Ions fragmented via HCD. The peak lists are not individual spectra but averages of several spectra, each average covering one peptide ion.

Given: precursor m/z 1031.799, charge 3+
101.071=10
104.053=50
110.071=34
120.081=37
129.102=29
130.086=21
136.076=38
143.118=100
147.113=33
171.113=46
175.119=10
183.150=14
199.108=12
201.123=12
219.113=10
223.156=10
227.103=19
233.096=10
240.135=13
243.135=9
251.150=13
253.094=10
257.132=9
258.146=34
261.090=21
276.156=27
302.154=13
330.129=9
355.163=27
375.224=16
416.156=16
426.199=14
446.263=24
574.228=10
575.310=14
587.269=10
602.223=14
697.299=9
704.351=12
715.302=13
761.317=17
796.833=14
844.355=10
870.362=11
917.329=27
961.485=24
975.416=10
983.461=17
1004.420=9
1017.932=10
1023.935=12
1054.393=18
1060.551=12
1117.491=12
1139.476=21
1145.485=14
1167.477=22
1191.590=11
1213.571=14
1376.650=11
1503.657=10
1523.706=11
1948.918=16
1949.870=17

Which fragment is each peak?
ion	m/z
y1	147.113
y2	276.156
y3	375.224
y4	446.263
y5	575.310
y6	704.351
y9	961.485
y10	1060.551
y11	1191.590
b2	171.113
b3	302.154
b8	917.329
b9	1054.393
b10	1167.477
b12²⁺	697.299
b13²⁺	761.317
b14²⁺	796.833
b15²⁺	870.362
y1-H2O	129.102
y1-NH3	130.086
y2-H2O	258.146
a2	143.118
a10	1139.476
internal PE-CO	199.108
internal SI	201.123
internal AF	219.113
internal HL-CO	223.156
internal PE	227.103
internal ME-CO	233.096
internal IE	243.135
internal HL	251.150
internal ME	261.090
internal EEA	330.129
internal PEQ	355.163
internal PEQA	426.199
immonium Q	101.071
immonium M	104.053
immonium H	110.071
immonium F	120.081
immonium Y	136.076

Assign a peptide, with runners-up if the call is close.
GIMEGEYDHLPEQAFYMVGSIEEAVEK and a sodium ion in place of a proton (+21.982 Da), position not fixed by the fragments
Probability correct: 0.99
Other candidates: n/a

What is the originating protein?
ATP synthase subunit beta (atpD, P0ABB4), residues 430 to 456.

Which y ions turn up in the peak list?
y1, y2, y3, y4, y5, y6, y9, y10 and y11.

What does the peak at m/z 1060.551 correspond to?
Ion y10 is the peak at m/z 1060.551: the last 10 residues (VGSIEEAVEK), charge 1+.